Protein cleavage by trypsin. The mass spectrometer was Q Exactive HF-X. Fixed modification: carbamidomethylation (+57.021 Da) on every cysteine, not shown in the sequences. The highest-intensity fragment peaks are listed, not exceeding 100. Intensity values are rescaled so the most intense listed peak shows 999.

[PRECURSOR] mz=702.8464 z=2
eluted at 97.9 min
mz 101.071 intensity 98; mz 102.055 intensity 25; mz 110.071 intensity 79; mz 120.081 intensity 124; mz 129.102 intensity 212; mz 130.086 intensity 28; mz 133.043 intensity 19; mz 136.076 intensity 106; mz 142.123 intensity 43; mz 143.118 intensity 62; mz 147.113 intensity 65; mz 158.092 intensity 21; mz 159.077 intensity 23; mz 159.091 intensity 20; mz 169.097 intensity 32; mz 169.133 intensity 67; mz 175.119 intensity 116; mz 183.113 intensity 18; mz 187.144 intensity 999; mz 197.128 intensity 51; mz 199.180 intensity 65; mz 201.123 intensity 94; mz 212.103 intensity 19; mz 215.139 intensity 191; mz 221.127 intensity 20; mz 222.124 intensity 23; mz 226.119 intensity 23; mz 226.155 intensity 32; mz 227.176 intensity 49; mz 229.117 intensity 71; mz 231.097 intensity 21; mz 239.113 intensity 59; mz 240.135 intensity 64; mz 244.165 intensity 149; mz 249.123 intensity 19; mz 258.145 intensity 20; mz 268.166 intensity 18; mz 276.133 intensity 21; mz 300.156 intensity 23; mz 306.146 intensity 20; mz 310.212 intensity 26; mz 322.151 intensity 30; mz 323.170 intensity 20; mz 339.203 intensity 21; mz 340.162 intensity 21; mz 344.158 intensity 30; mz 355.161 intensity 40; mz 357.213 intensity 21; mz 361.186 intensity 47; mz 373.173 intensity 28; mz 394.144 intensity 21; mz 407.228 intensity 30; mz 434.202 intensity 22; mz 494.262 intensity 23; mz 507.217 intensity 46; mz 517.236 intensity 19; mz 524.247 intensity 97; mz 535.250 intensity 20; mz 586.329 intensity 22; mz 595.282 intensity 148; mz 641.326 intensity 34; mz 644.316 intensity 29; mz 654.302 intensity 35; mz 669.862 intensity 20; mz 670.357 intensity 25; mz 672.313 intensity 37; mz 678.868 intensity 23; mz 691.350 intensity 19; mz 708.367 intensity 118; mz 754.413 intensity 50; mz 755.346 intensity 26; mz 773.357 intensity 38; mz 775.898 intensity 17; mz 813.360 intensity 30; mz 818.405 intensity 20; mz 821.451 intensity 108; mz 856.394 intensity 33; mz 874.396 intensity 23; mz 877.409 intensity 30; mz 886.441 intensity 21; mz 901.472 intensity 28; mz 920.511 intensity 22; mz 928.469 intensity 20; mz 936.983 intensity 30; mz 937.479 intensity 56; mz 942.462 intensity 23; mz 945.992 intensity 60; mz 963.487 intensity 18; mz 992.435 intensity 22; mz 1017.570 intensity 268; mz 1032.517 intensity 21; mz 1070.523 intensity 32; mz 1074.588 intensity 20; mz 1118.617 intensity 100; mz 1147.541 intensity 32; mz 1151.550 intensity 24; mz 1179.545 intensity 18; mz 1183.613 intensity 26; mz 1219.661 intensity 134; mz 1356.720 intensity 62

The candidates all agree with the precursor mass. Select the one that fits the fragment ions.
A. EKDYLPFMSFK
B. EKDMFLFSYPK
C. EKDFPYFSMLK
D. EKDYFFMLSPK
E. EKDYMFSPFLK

Option B, EKDMFLFSYPK.

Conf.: 99%
Ions assigned: [(102.06, "a1"), (120.08, "imm. F"), (129.10, "y1-H2O"), (130.09, "y1-NH3"), (136.08, "imm. Y"), (147.11, "y1"), (226.16, "y2-H2O"), (240.14, "b2-H2O"), (244.17, "y2"), (258.15, "b2"), (355.16, "b3-H2O"), (373.17, "b3"), (407.23, "y3"), (494.26, "y4"), (641.33, "y5"), (754.41, "y6"), (901.47, "y7"), (1032.52, "y8"), (1147.54, "y9")]